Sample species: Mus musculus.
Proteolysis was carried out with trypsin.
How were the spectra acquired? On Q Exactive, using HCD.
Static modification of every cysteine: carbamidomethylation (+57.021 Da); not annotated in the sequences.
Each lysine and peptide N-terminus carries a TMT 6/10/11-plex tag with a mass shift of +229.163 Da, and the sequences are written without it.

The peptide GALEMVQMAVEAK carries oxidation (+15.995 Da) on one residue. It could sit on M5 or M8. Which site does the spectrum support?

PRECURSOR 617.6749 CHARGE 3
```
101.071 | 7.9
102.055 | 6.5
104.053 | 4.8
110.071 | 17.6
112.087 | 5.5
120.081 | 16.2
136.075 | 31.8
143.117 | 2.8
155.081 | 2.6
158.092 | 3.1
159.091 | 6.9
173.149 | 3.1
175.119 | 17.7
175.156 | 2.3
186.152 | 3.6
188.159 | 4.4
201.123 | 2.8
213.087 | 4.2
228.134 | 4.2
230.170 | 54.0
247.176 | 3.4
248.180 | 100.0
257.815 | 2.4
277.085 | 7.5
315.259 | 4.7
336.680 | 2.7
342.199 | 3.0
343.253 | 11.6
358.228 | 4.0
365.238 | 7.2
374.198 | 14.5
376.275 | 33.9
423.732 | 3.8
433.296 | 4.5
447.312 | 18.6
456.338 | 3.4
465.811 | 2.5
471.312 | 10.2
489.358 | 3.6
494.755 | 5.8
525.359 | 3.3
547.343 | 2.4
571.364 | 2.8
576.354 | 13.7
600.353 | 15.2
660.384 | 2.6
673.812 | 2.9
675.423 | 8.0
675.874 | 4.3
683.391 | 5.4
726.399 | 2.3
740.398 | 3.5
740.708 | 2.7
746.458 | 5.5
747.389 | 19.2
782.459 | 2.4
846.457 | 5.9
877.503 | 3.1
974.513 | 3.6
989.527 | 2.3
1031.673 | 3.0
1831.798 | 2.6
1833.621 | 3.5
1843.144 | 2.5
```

Modification site M5, peptide GALEM[Oxidation]VQMAVEAK. Localization to M5 is in line with b(6) at 846.457, y(6) at 877.503 and b(7) at 974.513; localization to M8 is not.

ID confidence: 0.99
Peak labels: 376.275 = y(1) | 447.312 = y(2) | 576.354 = y(3) | 675.423 = y(4) | 746.458 = y(5) | 877.503 = y(6) | 358.228 = b(2) | 471.312 = b(3) | 600.353 = b(4) | 747.389 = b(5) | 846.457 = b(6) | 974.513 = b(7) | 683.391 = b(5)-CH4SO | 782.459 = b(6)-CH4SO | 101.071 = immonium Q | 102.055 = immonium E | 104.053 = immonium M | 230.170 = whole tag